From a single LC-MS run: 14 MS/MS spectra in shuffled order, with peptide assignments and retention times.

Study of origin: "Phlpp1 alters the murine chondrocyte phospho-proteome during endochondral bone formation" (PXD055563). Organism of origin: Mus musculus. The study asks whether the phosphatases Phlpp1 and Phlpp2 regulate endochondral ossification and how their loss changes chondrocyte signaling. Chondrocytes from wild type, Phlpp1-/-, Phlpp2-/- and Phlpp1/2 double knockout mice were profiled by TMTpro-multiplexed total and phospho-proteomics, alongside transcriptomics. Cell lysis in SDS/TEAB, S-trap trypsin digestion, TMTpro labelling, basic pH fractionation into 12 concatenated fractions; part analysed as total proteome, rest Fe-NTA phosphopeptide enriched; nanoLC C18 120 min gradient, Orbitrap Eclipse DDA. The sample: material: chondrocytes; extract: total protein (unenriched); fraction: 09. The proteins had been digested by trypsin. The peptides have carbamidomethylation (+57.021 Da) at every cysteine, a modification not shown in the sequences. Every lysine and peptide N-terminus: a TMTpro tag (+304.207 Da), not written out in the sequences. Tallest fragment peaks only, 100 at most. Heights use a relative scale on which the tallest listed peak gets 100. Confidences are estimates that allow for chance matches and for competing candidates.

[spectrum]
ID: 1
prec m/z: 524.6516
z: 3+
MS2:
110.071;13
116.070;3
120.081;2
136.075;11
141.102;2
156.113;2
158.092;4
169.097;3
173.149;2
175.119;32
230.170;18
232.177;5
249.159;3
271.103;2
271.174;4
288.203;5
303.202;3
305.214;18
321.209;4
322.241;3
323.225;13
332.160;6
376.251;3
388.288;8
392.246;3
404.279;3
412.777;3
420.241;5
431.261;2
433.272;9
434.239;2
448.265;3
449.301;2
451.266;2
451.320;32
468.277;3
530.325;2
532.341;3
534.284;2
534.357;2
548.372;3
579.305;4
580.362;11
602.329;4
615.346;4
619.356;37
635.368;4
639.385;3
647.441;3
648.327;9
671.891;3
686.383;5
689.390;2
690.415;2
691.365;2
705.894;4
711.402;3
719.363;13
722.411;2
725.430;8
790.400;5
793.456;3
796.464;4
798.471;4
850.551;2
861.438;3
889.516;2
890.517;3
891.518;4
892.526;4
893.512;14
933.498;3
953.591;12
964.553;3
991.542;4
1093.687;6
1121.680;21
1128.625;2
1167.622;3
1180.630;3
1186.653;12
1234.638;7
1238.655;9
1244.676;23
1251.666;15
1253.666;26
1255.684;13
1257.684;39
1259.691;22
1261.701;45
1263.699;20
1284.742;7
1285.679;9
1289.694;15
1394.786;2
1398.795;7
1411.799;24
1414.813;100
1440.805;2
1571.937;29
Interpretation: SKEPAYIR [high]
Explained peaks:
m/z 136.08: imm(Y)
m/z 158.09: y1-NH3
m/z 175.12: y1
m/z 271.17: y2-NH3
m/z 288.20: y2
m/z 305.21: intact tag
m/z 392.25: b1
m/z 412.78: b2++
m/z 434.24: y3-NH3
m/z 451.27: y3
m/z 602.33: y5-NH3
m/z 619.36: y5
m/z 690.42: b7-H2O++
m/z 953.59: b3
m/z 1093.69: a5
m/z 1121.68: b5
m/z 1284.74: b6
m/z 1571.94: prec
Elution time: 48.2 minutes

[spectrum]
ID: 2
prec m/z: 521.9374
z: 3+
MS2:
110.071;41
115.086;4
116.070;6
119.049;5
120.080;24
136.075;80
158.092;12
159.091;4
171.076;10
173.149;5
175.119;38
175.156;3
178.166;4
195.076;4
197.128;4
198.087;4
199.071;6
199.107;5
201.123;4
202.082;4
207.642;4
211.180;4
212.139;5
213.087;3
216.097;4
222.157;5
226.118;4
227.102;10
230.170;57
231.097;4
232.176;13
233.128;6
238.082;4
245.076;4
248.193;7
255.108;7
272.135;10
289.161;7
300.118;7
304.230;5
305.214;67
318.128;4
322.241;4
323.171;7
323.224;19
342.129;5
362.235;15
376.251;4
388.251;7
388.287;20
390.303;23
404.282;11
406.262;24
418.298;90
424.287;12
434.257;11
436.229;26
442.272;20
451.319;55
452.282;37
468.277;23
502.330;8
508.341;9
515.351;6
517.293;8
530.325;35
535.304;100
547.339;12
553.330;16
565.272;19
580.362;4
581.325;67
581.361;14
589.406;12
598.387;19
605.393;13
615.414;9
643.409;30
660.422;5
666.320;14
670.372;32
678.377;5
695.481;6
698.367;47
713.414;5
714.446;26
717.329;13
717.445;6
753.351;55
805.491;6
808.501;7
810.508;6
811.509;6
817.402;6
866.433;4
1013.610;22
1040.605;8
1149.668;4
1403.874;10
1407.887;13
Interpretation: TEYISTEFNR [high]
Explained peaks:
m/z 120.08: imm(F)
m/z 136.08: imm(Y)
m/z 158.09: y1-NH3
m/z 175.12: y1
m/z 272.14: y2-NH3
m/z 289.16: y2
m/z 300.12: internal STE-H2O
m/z 305.21: intact tag
m/z 318.13: internal STE
m/z 406.26: b1
m/z 436.23: y3
m/z 517.29: b2-H2O
m/z 535.30: b2
m/z 565.27: y4
m/z 666.32: y5
m/z 670.37: a3
m/z 698.37: b3
m/z 753.35: y6
m/z 866.43: y7
Elution time: 69.5 minutes

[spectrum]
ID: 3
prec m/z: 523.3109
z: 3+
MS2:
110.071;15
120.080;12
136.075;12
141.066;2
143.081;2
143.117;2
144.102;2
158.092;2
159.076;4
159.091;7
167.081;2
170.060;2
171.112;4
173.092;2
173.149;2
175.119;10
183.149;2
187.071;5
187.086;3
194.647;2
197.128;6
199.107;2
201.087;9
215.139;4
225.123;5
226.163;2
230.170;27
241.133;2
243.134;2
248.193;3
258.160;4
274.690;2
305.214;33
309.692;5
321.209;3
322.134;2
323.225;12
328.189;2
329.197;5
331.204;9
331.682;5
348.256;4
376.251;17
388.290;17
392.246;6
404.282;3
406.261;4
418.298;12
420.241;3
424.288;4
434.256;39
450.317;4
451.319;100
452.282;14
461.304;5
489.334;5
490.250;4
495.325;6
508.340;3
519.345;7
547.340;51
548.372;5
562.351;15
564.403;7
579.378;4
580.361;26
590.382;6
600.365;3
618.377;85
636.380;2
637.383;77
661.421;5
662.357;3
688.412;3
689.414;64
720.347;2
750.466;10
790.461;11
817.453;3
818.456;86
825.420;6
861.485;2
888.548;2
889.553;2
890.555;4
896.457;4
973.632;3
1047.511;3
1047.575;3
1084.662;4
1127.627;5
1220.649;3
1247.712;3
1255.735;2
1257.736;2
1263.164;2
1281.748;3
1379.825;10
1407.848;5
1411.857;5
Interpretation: EIAAELGEK [high]
Explained peaks:
m/z 143.08: internal AA
m/z 143.12: internal LG-CO
m/z 159.08: internal GE-CO
m/z 171.11: internal LG
m/z 173.09: internal AE-CO
m/z 187.07: internal GE
m/z 201.09: internal AE
m/z 215.14: internal EL-CO
m/z 225.12: internal EL-H2O
m/z 226.16: y1++
m/z 243.13: internal EL
m/z 305.21: intact tag
m/z 406.26: a1
m/z 434.26: b1
m/z 451.32: y1
m/z 519.35: a2
m/z 547.34: b2
m/z 562.35: y2-H2O
m/z 580.36: y2
m/z 590.38: a3
m/z 600.37: b3-H2O
m/z 618.38: b3
m/z 637.38: y3
m/z 661.42: a4
m/z 689.41: b4
m/z 750.47: y4
m/z 790.46: a5
m/z 818.46: b5
Elution time: 77.4 minutes

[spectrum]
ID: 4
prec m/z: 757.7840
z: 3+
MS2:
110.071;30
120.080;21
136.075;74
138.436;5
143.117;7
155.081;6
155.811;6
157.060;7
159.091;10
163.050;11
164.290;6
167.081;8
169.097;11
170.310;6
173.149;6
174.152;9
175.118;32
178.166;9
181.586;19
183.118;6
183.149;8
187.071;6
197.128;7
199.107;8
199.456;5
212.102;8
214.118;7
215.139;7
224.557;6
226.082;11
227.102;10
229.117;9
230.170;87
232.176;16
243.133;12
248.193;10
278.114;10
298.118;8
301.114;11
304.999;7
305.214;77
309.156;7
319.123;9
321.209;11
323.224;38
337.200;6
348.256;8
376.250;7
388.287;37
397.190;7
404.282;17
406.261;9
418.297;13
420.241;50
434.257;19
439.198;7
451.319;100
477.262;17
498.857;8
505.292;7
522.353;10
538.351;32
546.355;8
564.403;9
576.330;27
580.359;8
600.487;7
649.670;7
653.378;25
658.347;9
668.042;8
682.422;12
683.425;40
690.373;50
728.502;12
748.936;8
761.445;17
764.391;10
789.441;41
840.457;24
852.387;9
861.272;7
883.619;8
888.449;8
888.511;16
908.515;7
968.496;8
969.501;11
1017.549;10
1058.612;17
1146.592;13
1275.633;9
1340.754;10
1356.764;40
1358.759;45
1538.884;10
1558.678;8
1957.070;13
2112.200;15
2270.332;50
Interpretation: DGVNVVEEEIKK [high]
Explained peaks:
m/z 305.21: intact tag
m/z 420.24: b1
m/z 451.32: y1
m/z 477.26: b2
m/z 498.86: y3++
m/z 576.33: b3
m/z 690.37: b4
m/z 761.45: a5
m/z 789.44: b5
m/z 883.62: y2
m/z 888.51: b6
m/z 1017.55: b7
m/z 1146.59: b8
m/z 1275.63: b9
Elution time: 82.3 minutes

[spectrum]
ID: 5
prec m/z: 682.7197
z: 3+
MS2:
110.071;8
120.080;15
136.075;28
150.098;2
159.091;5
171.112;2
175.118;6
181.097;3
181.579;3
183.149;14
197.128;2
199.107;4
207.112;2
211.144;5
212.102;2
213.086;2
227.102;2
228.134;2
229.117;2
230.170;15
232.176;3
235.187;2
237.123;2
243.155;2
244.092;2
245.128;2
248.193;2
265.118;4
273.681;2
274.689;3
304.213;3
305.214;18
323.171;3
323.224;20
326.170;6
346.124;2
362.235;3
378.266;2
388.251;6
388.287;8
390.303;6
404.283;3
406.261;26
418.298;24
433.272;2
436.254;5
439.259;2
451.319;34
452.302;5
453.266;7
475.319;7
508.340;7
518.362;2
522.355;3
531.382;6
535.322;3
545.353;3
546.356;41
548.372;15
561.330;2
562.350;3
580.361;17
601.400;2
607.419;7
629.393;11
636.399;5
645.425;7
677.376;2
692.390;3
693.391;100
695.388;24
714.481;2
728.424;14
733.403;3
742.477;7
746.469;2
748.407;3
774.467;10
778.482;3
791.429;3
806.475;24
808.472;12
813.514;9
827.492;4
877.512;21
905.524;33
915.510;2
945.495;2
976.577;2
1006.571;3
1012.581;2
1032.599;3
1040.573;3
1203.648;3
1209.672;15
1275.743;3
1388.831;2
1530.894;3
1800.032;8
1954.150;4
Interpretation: IGAM(+15.99)LAYTPLDEK [high]
Explained peaks:
m/z 136.08: imm(Y)
m/z 171.11: internal TP-CO
m/z 181.10: internal TP-H2O
m/z 183.15: internal PL-CO
m/z 199.11: internal TP
m/z 211.14: internal PL
m/z 229.12: internal LD
m/z 237.12: internal YT-CO
m/z 265.12: internal YT
m/z 305.21: intact tag
m/z 326.17: internal PLD
m/z 390.30: a1
m/z 418.30: b1
m/z 451.32: y1
m/z 453.27: y5++
m/z 475.32: b2
m/z 518.36: a3
m/z 546.36: b3
m/z 562.35: y2-H2O
m/z 580.36: y2
m/z 629.39: b4-CH4SO
m/z 677.38: y9++
m/z 693.39: b4
m/z 695.39: y3
m/z 742.48: b5-CH4SO
m/z 778.48: a5
m/z 806.48: b5
m/z 808.47: y4
m/z 813.51: b6-CH4SO
m/z 877.51: b6
m/z 905.52: y5
m/z 976.58: b7-CH4SO
m/z 1006.57: y6
m/z 1012.58: a7
m/z 1040.57: b7
Elution time: 95.5 minutes

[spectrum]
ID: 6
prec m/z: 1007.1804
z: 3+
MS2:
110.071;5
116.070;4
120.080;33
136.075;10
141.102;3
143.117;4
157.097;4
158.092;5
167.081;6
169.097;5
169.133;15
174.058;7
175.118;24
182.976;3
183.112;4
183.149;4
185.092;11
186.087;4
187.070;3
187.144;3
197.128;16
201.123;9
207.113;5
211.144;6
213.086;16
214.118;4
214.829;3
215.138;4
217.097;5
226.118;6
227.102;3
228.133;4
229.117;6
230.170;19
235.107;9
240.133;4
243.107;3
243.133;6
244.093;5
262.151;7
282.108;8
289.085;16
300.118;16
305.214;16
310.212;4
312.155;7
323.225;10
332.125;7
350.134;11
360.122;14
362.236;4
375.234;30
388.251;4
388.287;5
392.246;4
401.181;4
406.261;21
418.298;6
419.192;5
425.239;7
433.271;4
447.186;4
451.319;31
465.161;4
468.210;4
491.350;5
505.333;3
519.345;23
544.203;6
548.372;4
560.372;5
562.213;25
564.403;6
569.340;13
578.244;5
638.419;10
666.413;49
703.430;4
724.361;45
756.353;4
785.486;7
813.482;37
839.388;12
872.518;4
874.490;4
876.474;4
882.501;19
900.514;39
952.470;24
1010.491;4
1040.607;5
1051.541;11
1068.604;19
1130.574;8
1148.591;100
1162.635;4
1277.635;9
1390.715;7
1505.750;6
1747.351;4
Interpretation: TLFFSPAPDSFDLEPVLDSFDLSR [high]
Explained peaks:
m/z 120.08: imm(F)
m/z 141.10: internal PA-CO
m/z 157.10: internal SP-CO
m/z 158.09: y1-NH3
m/z 167.08: internal SP-H2O
m/z 169.10: internal PA
m/z 169.13: internal PV-CO
m/z 175.12: y1
m/z 183.11: internal LS-H2O
m/z 185.09: internal SP
m/z 197.13: internal PV
m/z 201.12: internal LS
m/z 207.11: internal FS-CO
m/z 213.09: internal PD
m/z 215.14: internal LE-CO
m/z 217.10: internal FS-H2O
m/z 227.10: internal EP
m/z 229.12: internal DL
m/z 235.11: internal FS
m/z 243.13: internal LE
m/z 262.15: y2
m/z 282.11: internal PDS-H2O
m/z 300.12: internal PDS
m/z 305.21: intact tag
m/z 310.21: internal PVL
m/z 332.13: internal DSF-H2O
m/z 350.13: internal DSF
m/z 375.23: y3
m/z 406.26: b1
m/z 425.24: internal PVLD
m/z 447.19: internal PDSF
m/z 465.16: internal DSFD
m/z 468.21: internal PAPDS
m/z 491.35: a2
m/z 519.35: b2
m/z 562.21: internal PDSFD
m/z 638.42: a3
m/z 666.41: b3
m/z 724.36: y6
m/z 785.49: a4
m/z 813.48: b4
m/z 839.39: y7
m/z 872.52: a5
m/z 882.50: b5-H2O
m/z 900.51: b5
m/z 952.47: y8
m/z 1040.61: a7
m/z 1051.54: y9
m/z 1068.60: b7
m/z 1130.57: y10-H2O
m/z 1148.59: y10
m/z 1277.64: y11
m/z 1390.72: y12
m/z 1505.75: y13
Elution time: 132.4 minutes

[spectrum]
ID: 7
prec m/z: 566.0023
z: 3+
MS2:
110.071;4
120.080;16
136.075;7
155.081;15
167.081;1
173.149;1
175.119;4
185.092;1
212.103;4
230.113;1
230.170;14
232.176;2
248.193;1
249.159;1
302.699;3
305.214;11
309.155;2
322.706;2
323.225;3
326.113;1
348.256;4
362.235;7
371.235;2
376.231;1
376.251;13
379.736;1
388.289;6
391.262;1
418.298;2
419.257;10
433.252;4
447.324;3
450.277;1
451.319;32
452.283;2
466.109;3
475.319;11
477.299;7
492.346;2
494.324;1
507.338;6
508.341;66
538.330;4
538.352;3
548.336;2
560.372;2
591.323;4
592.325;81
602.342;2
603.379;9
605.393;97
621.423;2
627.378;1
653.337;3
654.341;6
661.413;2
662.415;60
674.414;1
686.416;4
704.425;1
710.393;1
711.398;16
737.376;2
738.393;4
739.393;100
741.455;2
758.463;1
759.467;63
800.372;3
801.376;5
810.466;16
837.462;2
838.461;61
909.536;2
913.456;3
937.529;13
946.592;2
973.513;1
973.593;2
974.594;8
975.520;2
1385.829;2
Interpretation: ATDFVVPGPGK [high]
Explained peaks:
m/z 120.08: imm(F)
m/z 155.08: internal PG
m/z 212.10: internal GPG
m/z 305.21: intact tag
m/z 309.16: internal PGPG
m/z 348.26: a1
m/z 376.25: b1
m/z 451.32: y1
m/z 477.30: b2
m/z 508.34: y2
m/z 592.33: b3
m/z 605.39: y3
m/z 662.42: y4
m/z 711.40: a4
m/z 739.39: b4
m/z 759.47: y5
m/z 810.47: a5
m/z 838.46: b5
m/z 909.54: a6
m/z 937.53: b6
Elution time: 82.4 minutes

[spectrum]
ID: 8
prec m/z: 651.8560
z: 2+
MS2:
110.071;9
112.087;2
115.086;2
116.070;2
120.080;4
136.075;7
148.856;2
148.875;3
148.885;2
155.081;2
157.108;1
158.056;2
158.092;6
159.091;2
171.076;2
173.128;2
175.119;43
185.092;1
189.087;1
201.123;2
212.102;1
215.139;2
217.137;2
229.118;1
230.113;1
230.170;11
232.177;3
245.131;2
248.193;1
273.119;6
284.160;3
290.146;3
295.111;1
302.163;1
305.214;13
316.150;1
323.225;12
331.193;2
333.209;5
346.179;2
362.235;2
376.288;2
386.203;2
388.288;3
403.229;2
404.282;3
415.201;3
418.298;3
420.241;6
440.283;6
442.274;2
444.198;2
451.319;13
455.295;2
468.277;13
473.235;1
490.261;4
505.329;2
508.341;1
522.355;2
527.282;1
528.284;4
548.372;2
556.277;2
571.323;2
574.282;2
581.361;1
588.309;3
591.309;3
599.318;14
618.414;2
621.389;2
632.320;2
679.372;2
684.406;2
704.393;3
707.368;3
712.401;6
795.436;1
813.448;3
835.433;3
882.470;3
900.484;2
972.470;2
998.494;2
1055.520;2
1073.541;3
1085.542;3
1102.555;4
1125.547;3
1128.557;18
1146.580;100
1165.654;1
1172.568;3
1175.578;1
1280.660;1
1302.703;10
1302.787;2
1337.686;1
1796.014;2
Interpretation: YMITSLDR [high]
Explained peaks:
m/z 112.09: imm(R-NH3)
m/z 136.08: imm(Y)
m/z 157.11: y1-H2O
m/z 158.09: y1-NH3
m/z 175.12: y1
m/z 273.12: y2-NH3
m/z 290.15: y2
m/z 305.21: intact tag
m/z 316.15: internal SLD
m/z 346.18: internal MIT
m/z 386.20: y3-NH3
m/z 403.23: y3
m/z 440.28: a1
m/z 468.28: b1
m/z 473.24: y4-NH3
m/z 490.26: y4
m/z 571.32: a2
m/z 574.28: y5-NH3
m/z 591.31: y5
m/z 599.32: b2
m/z 684.41: a3
m/z 704.39: y6
m/z 712.40: b3
m/z 795.44: b4-H2O
m/z 813.45: b4
m/z 835.43: y7
m/z 882.47: b5-H2O
m/z 900.48: b5
m/z 1302.70: prec
Elution time: 78.0 minutes

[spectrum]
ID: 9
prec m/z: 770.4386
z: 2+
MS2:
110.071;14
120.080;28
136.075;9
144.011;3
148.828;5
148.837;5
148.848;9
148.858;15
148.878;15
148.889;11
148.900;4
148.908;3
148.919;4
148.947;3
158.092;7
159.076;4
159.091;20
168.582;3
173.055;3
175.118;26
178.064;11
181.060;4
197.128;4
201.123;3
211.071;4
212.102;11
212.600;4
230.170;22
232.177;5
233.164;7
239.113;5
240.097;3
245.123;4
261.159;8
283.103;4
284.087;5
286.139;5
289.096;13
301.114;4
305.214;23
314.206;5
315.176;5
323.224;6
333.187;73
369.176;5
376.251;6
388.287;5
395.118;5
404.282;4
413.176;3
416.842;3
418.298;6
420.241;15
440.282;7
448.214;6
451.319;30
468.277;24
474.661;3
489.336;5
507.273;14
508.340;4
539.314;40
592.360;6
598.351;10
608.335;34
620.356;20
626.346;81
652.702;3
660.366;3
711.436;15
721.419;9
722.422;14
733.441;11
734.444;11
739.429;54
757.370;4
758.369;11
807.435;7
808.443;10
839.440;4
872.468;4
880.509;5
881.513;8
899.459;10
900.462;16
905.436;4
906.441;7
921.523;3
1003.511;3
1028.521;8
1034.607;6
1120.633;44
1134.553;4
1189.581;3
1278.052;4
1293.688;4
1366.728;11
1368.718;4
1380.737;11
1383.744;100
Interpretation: DSLIFLVDASR [high]
Explained peaks:
m/z 120.08: imm(F)
m/z 158.09: y1-NH3
m/z 175.12: y1
m/z 245.12: y2-NH3
m/z 286.14: internal VDA
m/z 305.21: intact tag
m/z 314.21: internal SLI
m/z 315.18: y3-H2O
m/z 333.19: y3
m/z 420.24: b1
m/z 448.21: y4
m/z 507.27: b2
m/z 592.36: a3
m/z 620.36: b3
m/z 660.37: y6
m/z 733.44: b4
m/z 807.44: y7
m/z 880.51: b5
m/z 1120.63: y10
Elution time: 108.8 minutes

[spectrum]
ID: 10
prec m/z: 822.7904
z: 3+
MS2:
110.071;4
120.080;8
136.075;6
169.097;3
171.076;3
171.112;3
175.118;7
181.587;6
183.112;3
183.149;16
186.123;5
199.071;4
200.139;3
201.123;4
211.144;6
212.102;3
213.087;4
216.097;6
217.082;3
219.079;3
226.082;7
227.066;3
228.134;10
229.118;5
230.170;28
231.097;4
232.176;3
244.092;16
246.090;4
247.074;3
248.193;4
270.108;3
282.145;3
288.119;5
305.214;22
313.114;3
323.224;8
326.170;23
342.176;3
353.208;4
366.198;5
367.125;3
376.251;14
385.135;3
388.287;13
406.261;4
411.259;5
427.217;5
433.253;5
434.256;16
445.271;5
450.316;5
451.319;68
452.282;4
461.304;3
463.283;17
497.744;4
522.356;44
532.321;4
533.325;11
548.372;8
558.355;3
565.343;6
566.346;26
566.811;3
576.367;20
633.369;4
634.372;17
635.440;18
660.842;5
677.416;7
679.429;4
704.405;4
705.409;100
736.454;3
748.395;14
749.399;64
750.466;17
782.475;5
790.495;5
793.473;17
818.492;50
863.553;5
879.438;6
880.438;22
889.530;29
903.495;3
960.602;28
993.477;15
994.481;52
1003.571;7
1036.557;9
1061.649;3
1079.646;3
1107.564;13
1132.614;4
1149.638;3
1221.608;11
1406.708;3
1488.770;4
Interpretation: ASIEIANESGETPLDIAK [high]
Explained peaks:
m/z 270.11: internal GET-H2O
m/z 288.12: internal GET
m/z 305.21: intact tag
m/z 326.17: internal PLD
m/z 376.25: b1
m/z 427.22: internal TPLD
m/z 445.27: b2-H2O
m/z 451.32: y1
m/z 463.28: b2
m/z 522.36: y2
m/z 548.37: a3
m/z 558.36: b3-H2O
m/z 576.37: b3
m/z 635.44: y3
m/z 677.42: a4
m/z 705.41: b4
m/z 750.47: y4
m/z 790.50: a5
m/z 818.49: b5
m/z 863.55: y5
m/z 889.53: b6
m/z 960.60: y6
m/z 1003.57: b7
m/z 1061.65: y7
m/z 1132.61: b8
Likely interfering peptide: EVTDMNLNVINEGGIDK, 3+, precursor 823.78. Ions: b2 533.33, y2 566.35, b3 634.37, y3 679.43, y4 736.45, b4 749.40, y5 793.47, b5 880.44, b6 994.48, y7 1036.56, b7 1107.56, y8 1149.64, b8 1221.61
Elution time: 96.4 minutes

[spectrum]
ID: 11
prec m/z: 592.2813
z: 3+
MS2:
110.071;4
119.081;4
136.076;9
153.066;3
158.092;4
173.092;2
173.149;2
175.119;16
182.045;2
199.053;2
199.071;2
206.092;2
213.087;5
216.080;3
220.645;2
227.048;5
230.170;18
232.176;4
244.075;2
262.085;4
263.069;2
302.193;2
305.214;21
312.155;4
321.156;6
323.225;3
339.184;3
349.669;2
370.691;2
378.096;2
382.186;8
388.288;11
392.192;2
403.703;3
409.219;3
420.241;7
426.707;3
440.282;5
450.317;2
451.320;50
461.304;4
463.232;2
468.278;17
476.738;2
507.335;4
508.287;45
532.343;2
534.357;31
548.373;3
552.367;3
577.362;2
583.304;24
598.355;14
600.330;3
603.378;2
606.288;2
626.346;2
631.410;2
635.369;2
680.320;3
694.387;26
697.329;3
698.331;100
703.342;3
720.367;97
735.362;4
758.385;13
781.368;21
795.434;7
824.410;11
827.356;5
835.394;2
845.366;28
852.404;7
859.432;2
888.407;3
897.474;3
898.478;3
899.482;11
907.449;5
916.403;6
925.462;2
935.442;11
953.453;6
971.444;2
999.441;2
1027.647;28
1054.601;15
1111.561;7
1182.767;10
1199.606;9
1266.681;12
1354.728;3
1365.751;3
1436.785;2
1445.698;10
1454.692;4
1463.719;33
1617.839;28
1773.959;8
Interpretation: YDDM(+15.99)ATCM(+15.99)K [high]
Explained peaks:
m/z 136.08: imm(Y)
m/z 305.21: intact tag
m/z 378.10: internal DDM(+15.99)
m/z 440.28: a1
m/z 451.32: y1
m/z 468.28: b1
m/z 534.36: y2-CH4SO
m/z 583.30: b2
m/z 598.36: y2
m/z 680.32: b3-H2O
m/z 694.39: y3-CH4SO
m/z 698.33: b3
m/z 758.39: y3
m/z 781.37: b4-CH4SO
m/z 795.43: y4-CH4SO
m/z 827.36: b4-H2O
m/z 845.37: b4
m/z 852.40: b5-CH4SO
m/z 859.43: y4
m/z 888.41: a5
m/z 916.40: b5
m/z 953.45: b6-CH4SO
m/z 999.44: b6-H2O
Elution time: 45.4 minutes

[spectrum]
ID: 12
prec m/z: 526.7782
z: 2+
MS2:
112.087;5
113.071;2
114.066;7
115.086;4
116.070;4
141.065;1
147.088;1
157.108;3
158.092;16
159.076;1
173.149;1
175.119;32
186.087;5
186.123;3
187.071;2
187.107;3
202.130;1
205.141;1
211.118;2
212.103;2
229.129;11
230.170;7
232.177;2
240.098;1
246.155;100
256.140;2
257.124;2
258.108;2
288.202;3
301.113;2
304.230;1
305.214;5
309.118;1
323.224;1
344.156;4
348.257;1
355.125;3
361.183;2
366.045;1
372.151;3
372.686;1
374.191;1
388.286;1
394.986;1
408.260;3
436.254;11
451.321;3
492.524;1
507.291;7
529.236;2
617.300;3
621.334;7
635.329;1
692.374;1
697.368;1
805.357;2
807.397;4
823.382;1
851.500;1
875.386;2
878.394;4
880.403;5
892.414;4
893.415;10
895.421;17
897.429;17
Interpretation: MANADAR [high]
Explained peaks:
m/z 112.09: imm(R-NH3)
m/z 157.11: y1-H2O
m/z 158.09: y1-NH3
m/z 159.08: internal AD-CO
m/z 175.12: y1
m/z 186.09: internal AN
m/z 187.07: internal AD
m/z 229.13: y2-NH3
m/z 246.16: y2
m/z 257.12: internal ANA
m/z 258.11: internal ADA
m/z 301.11: internal NAD
m/z 305.21: intact tag
m/z 344.16: y3-NH3
m/z 361.18: y3
m/z 372.15: internal ANAD
m/z 408.26: a1
m/z 436.25: b1
m/z 507.29: b2
m/z 529.24: y5-NH3
m/z 617.30: y6
m/z 621.33: b3
m/z 692.37: b4
m/z 807.40: b5
Elution time: 28.1 minutes

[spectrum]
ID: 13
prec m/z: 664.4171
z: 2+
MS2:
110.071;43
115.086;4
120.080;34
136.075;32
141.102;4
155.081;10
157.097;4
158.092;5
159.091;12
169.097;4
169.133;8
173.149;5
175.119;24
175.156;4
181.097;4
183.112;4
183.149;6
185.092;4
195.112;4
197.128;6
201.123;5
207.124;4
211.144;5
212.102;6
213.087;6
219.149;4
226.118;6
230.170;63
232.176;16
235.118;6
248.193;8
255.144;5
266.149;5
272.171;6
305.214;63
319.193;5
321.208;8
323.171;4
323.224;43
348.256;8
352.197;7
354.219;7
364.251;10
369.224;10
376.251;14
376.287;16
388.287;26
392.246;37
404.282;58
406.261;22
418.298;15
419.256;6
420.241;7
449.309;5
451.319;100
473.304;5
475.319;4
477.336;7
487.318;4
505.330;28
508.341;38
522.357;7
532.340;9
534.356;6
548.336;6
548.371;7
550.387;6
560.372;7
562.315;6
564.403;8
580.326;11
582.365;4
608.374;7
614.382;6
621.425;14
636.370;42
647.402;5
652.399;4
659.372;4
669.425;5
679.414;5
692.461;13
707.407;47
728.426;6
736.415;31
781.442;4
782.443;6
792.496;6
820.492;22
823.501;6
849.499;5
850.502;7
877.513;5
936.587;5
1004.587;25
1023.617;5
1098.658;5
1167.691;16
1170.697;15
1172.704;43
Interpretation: SLMAIGK [high]
Explained peaks:
m/z 305.21: intact tag
m/z 364.25: a1
m/z 392.25: b1
m/z 451.32: y1
m/z 477.34: a2
m/z 487.32: b2-H2O
m/z 505.33: b2
m/z 508.34: y2
m/z 608.37: a3
m/z 621.43: y3
m/z 636.37: b3
m/z 679.41: a4
m/z 692.46: y4
m/z 707.41: b4
m/z 792.50: a5
m/z 820.49: b5
m/z 823.50: y5
m/z 877.51: b6
m/z 936.59: y6
Elution time: 81.4 minutes

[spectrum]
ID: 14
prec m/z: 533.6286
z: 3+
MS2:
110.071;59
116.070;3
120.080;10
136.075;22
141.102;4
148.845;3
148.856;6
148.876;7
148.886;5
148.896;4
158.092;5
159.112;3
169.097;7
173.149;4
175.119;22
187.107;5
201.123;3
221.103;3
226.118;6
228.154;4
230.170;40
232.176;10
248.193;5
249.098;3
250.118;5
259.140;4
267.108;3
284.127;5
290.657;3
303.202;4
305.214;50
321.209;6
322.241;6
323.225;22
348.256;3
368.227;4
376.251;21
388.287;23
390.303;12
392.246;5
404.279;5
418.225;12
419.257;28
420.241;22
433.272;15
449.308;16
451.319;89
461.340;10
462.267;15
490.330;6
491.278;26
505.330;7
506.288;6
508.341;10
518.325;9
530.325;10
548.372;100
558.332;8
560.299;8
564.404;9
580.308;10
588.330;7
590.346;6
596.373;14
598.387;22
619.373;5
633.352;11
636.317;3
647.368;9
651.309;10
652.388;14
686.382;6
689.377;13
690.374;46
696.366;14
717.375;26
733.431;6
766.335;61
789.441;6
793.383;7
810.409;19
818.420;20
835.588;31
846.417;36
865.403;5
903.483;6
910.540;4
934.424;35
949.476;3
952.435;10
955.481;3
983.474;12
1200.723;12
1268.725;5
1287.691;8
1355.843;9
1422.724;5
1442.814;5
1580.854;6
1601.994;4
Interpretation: ADCDVSVPK [high]
Explained peaks:
m/z 305.21: intact tag
m/z 348.26: a1
m/z 376.25: b1
m/z 451.32: y1
m/z 491.28: b2
m/z 548.37: y2
m/z 651.31: b3
m/z 766.34: b4
m/z 865.40: b5
m/z 934.42: b6-H2O
m/z 952.44: b6
Elution time: 59.6 minutes